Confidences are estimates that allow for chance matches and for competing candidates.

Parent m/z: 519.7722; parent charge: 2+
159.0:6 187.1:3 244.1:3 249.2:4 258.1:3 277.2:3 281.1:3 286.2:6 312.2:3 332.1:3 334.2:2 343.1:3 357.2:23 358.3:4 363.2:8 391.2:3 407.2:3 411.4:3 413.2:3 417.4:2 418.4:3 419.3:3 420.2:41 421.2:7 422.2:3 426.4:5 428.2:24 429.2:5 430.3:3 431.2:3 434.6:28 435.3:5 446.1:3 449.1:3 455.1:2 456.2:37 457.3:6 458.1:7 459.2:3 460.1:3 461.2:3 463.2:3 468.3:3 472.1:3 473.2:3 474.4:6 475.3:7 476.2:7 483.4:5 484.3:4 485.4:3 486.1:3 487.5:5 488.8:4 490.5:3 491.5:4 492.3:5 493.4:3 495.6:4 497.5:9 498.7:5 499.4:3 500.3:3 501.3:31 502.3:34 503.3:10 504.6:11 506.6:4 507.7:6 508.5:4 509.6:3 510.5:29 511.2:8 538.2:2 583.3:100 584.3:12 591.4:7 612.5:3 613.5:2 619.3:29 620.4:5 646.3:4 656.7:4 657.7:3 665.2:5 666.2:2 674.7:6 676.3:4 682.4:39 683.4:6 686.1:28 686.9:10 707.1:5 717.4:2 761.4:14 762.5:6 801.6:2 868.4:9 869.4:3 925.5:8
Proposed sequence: LGWVYGSTR
ID confidence: 99%
Modified residues: none; Theoretical neutral mass: 1037.5294 Da; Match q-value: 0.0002; Order not shown by the fragments: S7-R9
Peak annotations: y3 = 363.2 | y4 = 420.2 | y5 = 583.3 | y6 = 682.4 | y7 = 868.4 | y7 2+ = 434.6 | y8 = 925.5 | b3 = 357.2 | b4 = 456.2 | b5 = 619.3 | b6 = 676.3 | y2-H2O = 258.1 | imm W = 159.0 | b3 isotope = 358.3 | y4 isotope = 421.2 | b4 isotope = 457.3 | y5 isotope = 584.3 | b5 isotope = 620.4 | y6 isotope = 683.4 | y7 isotope = 869.4

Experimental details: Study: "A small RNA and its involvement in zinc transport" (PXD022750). Sampled organism(s): Haloferax volcanii. Recorded for this sample: strain: H66; genotype: wild type; material: cells; extract: cytosolic fraction; medium: Hv-Ca medium with uracil; time: exponential phase (OD650 0.6-0.74). Enzyme: trypsin. Instrument used: LTQ Orbitrap Velos. Fragmentation used: CID. Low-resolution MS/MS; allow 0.5 m/z on fragment masses.